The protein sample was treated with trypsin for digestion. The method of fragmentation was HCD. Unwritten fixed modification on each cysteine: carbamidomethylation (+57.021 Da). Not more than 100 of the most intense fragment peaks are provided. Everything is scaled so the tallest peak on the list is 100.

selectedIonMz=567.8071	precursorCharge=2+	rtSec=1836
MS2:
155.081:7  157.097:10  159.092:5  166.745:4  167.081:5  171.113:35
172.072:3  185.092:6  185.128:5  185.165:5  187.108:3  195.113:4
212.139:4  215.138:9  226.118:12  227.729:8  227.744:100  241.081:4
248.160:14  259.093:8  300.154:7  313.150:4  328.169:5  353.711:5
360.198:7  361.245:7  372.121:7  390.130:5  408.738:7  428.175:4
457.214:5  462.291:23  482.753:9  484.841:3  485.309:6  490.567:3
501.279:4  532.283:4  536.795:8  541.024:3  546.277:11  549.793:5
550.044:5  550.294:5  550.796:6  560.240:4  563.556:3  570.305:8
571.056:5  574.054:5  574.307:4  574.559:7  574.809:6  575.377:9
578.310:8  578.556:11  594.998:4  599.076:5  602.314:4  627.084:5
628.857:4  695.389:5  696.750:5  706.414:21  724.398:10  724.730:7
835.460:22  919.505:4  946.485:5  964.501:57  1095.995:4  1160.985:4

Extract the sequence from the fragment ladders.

The 2+ precursor at m/z 567.8071 corresponds to a neutral mass of 1133.600 Da.

y-ion series, C-terminus onward, starting at 19.018 (water plus a proton):
y2 248.160: +229.142 = a gap consistent with K + T
y3 361.245: +113.085 = L/I
y4 462.291: +101.046 = T
y5 575.377: +113.086 = L/I
y6 706.414: +131.037 = M
y7 835.460: +129.046 = E
y8 964.501: +129.041 = E
What is left from the last y ion to MH+: 170.11 = a gap consistent with A + V, or G + L/I

b ions read from the N-terminal end; the starting point is a proton (1.007):
b2 171.113: +170.106 = a gap consistent with A + V, or G + L/I
b3 300.154: +129.041 = E
b5 560.240: +260.086 = a gap consistent with E + M

What the steps support is (170.106 Da)EEMLTL(229.142 Da); they leave the rest open. L stands for leucine or isoleucine, which have the same mass.

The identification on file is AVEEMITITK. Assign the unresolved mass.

170.106 Da is AV, whose residues add up to 170.106.
229.142 Da is TK, whose residues add up to 229.143.
The peptide's calculated mass is 1133.600 Da.

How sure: firm, 99%
Peak assignments:
| m/z | ion |
|---|---|
| 248.16 | y2 |
| 361.25 | y3 |
| 462.29 | y4 |
| 575.38 | y5 |
| 706.41 | y6 |
| 353.71 | y6++ |
| 835.46 | y7 |
| 964.50 | y8 |
| 482.75 | y8++ |
| 532.28 | y9++ |
| 171.11 | b2 |
| 300.15 | b3 |
| 560.24 | b5 |
| 946.49 | y8-H2O |
| 372.12 | internal EEM-H2O |
| 390.13 | internal EEM |